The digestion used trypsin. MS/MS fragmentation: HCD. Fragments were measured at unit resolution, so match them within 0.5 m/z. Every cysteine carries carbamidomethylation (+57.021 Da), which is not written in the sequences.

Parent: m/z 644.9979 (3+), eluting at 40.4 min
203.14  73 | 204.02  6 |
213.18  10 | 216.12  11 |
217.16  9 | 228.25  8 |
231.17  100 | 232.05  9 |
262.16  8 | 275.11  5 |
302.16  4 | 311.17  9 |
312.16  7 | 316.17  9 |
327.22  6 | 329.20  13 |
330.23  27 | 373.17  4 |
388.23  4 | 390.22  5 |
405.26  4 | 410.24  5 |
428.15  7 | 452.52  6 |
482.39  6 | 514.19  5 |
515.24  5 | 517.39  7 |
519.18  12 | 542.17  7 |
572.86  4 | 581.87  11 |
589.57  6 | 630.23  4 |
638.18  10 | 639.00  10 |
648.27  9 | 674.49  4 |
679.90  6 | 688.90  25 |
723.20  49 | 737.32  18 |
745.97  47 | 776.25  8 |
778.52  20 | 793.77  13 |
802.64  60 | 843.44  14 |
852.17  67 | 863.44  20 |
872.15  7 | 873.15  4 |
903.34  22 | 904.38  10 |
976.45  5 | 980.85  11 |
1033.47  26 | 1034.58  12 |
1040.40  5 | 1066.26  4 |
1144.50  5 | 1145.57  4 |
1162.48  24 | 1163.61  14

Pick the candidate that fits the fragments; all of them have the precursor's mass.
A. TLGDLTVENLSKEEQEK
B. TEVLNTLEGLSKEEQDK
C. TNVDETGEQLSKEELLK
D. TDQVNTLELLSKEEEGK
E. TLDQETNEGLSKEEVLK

B (TEVLNTLEGLSKEEQDK). Ion types: b and y; matched: 0 for A, 19 for B, 3 for C, 4 for D and 4 for E.

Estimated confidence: very high, 99%
What each peak is: 262.16 = y(2) | 390.22 = y(3) | 519.18 = y(4) | 648.27 = y(5) | 776.25 = y(6) | 863.44 = y(7) | 976.45 = y(8) | 1033.47 = y(9) | 517.39 = y(9)^2 | 1162.48 = y(10) | 581.87 = y(10)^2 | 638.18 = y(11)^2 | 688.90 = y(12)^2 | 745.97 = y(13)^2 | 802.64 = y(14)^2 | 852.17 = y(15)^2 | 231.17 = b(2) | 330.23 = b(3) | 373.17 = y(3)-NH3 | 1144.50 = y(10)-H2O | 572.86 = y(10)-H2O^2 | 679.90 = y(12)-H2O^2 | 213.18 = b(2)-H2O | 203.14 = a(2) | 302.16 = a(3) | 1034.58 = y(9) M+1 | 1163.61 = y(10) M+1